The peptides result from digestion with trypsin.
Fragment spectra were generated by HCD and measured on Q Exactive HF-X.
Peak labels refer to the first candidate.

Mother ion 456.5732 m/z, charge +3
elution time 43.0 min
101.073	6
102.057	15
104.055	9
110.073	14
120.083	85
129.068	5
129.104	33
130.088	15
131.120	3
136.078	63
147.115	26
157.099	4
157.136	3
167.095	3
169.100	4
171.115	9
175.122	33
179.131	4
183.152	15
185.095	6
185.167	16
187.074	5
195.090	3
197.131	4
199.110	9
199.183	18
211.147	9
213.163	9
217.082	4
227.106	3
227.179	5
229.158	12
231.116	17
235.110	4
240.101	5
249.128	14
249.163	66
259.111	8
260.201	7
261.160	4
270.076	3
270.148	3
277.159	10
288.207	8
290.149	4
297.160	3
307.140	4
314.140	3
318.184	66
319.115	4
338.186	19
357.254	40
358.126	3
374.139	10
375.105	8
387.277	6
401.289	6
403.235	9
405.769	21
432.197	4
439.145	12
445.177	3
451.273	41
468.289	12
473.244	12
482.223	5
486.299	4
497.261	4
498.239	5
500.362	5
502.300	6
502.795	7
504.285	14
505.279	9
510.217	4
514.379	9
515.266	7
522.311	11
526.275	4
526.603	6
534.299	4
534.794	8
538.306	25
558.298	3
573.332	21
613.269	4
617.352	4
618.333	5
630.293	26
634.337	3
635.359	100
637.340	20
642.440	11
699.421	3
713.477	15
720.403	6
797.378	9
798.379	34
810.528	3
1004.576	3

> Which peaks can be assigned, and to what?
y1 +K 147.115 | y2 +I 260.201 | y3 +P 357.254 | y3++ 179.131 | y4 +E 486.299 | y5 +S 573.332 | y6 +F 720.403 | y1-H2O 129.104 | y1-NH3 130.088 | y4-H2O 468.289 | b2-H2O 240.101 | b3-NH3++ 185.095 | b4-H2O 515.266 | b5-H2O 630.293 | a1 102.057 | int SEP 314.140 | Imm-Q 101.073 | Imm-F 120.083

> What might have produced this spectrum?
EQKFDFSEPIK
Est. probability: 0.99
Probably co-isolated: TPAQIILR, charge 2, m/z 456.29; its peaks: y1 175.122 | b2 199.110 | b3 270.148 | y2 288.207 | y3 401.289 | y4 514.379 | y5 642.440 | y6 713.477 | y7 810.528